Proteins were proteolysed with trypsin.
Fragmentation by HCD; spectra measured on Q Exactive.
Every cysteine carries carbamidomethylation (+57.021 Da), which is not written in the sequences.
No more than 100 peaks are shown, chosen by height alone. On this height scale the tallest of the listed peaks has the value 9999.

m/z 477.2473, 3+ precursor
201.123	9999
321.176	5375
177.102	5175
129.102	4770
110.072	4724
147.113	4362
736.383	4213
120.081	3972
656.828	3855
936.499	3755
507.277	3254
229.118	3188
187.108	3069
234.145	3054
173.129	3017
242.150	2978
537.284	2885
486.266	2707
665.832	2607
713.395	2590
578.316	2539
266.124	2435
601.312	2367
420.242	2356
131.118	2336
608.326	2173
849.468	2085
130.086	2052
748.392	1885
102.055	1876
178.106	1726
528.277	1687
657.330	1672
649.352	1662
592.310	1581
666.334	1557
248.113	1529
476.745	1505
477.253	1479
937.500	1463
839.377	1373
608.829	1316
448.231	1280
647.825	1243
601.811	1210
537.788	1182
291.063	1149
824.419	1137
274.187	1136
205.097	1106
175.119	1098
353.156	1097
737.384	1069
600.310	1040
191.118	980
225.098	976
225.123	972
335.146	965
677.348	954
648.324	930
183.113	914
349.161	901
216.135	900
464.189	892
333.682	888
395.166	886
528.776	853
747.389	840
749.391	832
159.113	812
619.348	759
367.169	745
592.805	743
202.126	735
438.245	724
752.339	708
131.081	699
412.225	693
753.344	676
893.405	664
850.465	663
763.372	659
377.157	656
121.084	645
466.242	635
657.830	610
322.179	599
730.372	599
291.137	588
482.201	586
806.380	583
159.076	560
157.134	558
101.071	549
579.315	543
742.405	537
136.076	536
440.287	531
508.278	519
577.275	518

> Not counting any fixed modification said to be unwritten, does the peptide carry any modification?
No.

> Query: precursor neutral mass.
The neutral mass is 1428.720 Da, from (m/z − 1.00728) × 3.

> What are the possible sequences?
1) VEGAHSLSAASVSSK: 99%

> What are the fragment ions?
ion	m/z
imm(E)	102.055
imm(H)	110.072
y1-H2O	129.102
y1-NH3	130.086
int(SA-CO)	131.081
y1	147.113
int(SA)	159.076
int(SV-CO)	159.113
int(SV)	187.108
a2	201.123
a2 M+1	202.126
y2-H2O	216.135
int(HS)	225.098
b2	229.118
y2	234.145
int(GAH)	266.124
b6 2+	291.137
y3	321.176
y3 M+1	322.179
int(GAHS)	353.156
int(EGAH)	395.166
y4	420.242
y5	507.277
y5 M+1	508.278
y11-H2O 2+	528.277
y11-H2O 2+ M+1	528.776
y11 2+	537.284
y11 2+ M+1	537.788
y6	578.316
y6 M+1	579.315
y13-H2O 2+	592.310
y13 2+	601.312
y13 2+ M+1	601.811
y7	649.352
y14-H2O 2+	656.828
y14-H2O 2+ M+1	657.330
y14-H2O 2+ M+2	657.830
y14 2+	665.832
y14 2+ M+1	666.334
y8	736.383
y8 M+1	737.384
b8-H2O	763.372
y9	849.468
y9 M+1	850.465
y10	936.499
y10 M+1	937.500